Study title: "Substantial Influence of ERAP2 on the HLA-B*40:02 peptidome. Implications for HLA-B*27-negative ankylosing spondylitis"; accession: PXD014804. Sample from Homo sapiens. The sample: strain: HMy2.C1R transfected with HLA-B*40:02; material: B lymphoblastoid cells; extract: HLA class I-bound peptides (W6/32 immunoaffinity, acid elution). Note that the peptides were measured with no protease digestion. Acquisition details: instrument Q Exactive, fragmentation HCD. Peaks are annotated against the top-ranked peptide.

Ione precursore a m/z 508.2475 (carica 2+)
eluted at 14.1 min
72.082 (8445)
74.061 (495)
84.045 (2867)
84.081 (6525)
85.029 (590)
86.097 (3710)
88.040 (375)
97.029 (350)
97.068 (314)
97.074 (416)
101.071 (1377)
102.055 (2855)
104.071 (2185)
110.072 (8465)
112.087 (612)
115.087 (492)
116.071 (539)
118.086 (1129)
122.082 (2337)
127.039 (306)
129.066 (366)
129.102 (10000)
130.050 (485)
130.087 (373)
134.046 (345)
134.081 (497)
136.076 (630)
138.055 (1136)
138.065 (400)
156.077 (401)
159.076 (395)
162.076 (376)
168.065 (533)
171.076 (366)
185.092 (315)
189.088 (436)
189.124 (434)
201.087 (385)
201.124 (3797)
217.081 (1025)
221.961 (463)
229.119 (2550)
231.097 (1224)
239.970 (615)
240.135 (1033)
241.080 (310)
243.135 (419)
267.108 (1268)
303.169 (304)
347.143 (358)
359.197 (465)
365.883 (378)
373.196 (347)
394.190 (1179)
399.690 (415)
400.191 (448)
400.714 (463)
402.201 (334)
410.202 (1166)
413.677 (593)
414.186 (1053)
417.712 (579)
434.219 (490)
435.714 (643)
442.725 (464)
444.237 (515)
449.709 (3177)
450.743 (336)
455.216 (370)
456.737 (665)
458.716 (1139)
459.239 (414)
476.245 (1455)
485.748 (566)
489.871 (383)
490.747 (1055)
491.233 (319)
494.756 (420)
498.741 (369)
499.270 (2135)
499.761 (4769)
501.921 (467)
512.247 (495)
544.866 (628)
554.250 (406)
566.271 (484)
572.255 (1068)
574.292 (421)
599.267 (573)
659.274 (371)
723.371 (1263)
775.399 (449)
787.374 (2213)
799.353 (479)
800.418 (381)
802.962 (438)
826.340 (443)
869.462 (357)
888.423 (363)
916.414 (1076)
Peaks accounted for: 110.07: Imm-H; 72.08: Imm-V; 84.08: Imm-K-17; 201.12: a2; 449.71: b8^2; 84.05: Imm-E-18; 102.06: Imm-E; 229.12: b2; 787.37: y7; 476.25: p-64^2; 394.19: y7^2; 458.72: y8^2; 118.09: y1; 916.41: y8; 414.19: b7^2; 512.25: y5; 189.12: y2; 659.27: y6; 455.22: y4
Ranked matches:
* VEKM(+15.99)GHEAV	99%
Mods: oxidation on M4; Chemical formula: C42H70N12O15S; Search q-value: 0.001